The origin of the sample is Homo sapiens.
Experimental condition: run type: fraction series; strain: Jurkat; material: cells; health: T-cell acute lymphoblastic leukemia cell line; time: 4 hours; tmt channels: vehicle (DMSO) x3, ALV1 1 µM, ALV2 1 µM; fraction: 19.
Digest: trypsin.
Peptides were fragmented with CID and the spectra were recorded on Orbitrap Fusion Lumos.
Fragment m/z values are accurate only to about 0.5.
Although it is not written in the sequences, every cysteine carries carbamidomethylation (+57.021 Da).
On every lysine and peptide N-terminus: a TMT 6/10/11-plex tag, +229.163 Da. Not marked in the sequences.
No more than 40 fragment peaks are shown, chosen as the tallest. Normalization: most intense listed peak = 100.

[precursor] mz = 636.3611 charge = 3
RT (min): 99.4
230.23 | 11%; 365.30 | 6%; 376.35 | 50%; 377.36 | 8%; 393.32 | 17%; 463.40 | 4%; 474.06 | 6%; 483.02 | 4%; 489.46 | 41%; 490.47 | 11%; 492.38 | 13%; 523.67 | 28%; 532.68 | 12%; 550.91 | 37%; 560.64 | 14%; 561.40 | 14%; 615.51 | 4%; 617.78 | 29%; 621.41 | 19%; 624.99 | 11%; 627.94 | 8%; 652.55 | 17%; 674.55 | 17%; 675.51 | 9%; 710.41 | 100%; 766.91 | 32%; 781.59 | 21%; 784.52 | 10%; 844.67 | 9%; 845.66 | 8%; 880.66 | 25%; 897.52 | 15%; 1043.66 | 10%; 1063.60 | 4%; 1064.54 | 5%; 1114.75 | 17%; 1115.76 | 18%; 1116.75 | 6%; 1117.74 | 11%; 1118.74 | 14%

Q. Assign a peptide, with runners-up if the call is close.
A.
- NSGEVM(ox)TVGINAIK | secure

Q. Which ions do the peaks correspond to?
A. 376.35 = y1, 377.36 = y1 M+1, 463.40 = y7-H2O^2, 474.06 = b7-H2O^2, 483.02 = b7^2, 489.46 = y2, 490.47 = y2 M+1, 532.68 = b8^2, 560.64 = y3 or b9^2, 617.78 = b10^2, 674.55 = y4, 675.51 = y4 M+1, 844.67 = y6, 1063.60 = b8

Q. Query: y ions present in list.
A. y1, y2, y4 and y6.

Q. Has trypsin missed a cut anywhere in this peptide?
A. None present.

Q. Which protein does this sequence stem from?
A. Protein SDA1 homolog (SDAD1, Q9NVU7), residues 386 to 399.

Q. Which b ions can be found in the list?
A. b7, b8 and b10.